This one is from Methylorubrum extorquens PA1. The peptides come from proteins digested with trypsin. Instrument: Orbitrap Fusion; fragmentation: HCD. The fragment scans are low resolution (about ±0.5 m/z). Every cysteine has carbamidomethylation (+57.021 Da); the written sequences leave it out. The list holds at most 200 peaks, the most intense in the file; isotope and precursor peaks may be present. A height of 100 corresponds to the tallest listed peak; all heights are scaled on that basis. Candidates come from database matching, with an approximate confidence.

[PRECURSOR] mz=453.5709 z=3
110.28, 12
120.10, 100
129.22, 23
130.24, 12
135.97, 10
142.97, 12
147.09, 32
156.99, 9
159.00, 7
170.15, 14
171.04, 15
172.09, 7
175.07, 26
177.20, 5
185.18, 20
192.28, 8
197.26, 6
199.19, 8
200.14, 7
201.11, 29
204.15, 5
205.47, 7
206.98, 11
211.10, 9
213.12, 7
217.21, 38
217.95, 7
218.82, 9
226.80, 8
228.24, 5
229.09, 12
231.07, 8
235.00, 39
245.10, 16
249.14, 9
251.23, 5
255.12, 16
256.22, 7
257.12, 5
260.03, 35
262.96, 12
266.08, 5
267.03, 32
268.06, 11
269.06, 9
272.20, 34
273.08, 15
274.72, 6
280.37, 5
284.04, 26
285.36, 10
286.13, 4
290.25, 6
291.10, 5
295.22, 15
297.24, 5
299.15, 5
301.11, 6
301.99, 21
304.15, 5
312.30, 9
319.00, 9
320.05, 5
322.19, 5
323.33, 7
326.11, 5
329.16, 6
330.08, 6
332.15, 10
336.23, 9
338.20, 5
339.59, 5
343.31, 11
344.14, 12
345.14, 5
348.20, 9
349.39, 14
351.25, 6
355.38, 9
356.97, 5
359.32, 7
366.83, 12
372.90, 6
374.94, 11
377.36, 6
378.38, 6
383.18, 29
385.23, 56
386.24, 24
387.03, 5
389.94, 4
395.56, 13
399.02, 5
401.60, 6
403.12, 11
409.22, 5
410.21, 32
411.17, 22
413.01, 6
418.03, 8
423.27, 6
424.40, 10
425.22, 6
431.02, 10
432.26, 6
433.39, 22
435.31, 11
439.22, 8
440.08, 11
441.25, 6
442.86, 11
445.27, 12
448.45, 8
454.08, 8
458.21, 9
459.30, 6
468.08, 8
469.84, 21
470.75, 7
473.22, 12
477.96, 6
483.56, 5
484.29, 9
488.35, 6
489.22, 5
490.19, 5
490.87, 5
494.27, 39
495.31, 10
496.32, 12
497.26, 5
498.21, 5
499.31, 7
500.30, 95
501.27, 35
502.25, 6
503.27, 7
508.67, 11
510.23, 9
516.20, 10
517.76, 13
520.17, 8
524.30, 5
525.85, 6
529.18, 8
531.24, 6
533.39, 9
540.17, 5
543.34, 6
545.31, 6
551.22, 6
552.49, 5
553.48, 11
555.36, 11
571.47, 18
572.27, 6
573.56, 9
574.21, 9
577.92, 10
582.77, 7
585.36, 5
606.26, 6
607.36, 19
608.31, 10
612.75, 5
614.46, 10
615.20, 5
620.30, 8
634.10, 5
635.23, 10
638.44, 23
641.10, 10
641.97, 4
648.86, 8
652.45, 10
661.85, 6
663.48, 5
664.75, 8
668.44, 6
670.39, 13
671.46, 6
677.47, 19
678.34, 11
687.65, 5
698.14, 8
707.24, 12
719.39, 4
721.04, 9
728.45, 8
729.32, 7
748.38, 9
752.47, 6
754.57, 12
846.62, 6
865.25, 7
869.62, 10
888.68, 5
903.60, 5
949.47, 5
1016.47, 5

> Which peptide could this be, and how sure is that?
{"MIVEDTGLDIPR": "99%"}

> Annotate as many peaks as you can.
175.07 = y1; 217.21 = a2; 245.10 = b2; 272.20 = y2; 344.14 = b3; 385.23 = y3; 473.22 = b4; 500.30 = y4; 501.27 = y4 isotope; 614.46 = y11 2+; 670.39 = y6; 671.46 = y6 isotope

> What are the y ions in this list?
y1, y2, y3, y4, y6 and y11.

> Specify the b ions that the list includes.
b2, b3 and b4.

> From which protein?
Tautomerase family protein (BK022_19260, A0A1S1P173), residues 51 to 62 (not unique: other genes encoding it, 1).

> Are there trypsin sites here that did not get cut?
The peptide contains none.